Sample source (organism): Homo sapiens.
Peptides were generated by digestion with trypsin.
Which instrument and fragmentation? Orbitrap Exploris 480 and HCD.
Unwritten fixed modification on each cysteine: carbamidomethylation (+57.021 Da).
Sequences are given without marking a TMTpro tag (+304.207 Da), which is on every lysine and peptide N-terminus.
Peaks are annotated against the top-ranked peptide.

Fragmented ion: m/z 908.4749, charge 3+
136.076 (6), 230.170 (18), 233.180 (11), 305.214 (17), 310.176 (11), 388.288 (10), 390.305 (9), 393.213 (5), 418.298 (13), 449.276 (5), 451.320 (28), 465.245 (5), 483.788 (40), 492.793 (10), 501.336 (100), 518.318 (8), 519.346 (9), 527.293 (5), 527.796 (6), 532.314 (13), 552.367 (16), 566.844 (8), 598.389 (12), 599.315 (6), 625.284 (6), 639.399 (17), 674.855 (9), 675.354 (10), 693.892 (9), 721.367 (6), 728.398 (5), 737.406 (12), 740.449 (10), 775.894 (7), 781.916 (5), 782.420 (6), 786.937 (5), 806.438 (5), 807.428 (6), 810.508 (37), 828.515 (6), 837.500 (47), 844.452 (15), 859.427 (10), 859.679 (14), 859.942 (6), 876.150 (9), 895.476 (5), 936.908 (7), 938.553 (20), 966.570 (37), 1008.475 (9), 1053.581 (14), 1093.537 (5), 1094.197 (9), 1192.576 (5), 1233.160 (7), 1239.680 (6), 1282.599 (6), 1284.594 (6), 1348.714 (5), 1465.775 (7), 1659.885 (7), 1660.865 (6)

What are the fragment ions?
y_1: 451.32
y_2: 552.37
y_3: 639.40
y_4: 740.45
y_5: 837.50
y_6: 938.55
y_7: 1053.58
y_7 2+: 527.29
y_9: 1239.68
y_11: 1465.78
y_12 2+: 781.92
y_13: 1659.89
b_1: 465.25
b_2 2+: 449.28
b_3-H3PO4: 966.57
b_3-H3PO4 2+: 483.79
b_4-H3PO4 2+: 532.31
b_7-H3PO4 2+: 693.89
b_8-H3PO4 2+: 737.41
b_9-H3PO4 2+: 786.94
b_10-H3PO4 2+: 844.45
internal PPESVD: 625.28
intact tag: 305.21
y_7 2+ isotope: 527.80
y_12 2+ isotope: 782.42

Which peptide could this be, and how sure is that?
CKS[+79.9663]PPPESVDTPTSTK
Assignment confidence: firm, 99%

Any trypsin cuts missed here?
It contains 1, located after K2.

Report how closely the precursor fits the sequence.
The calculated value is m/z 908.4763, and the resulting error is -1.5 ppm.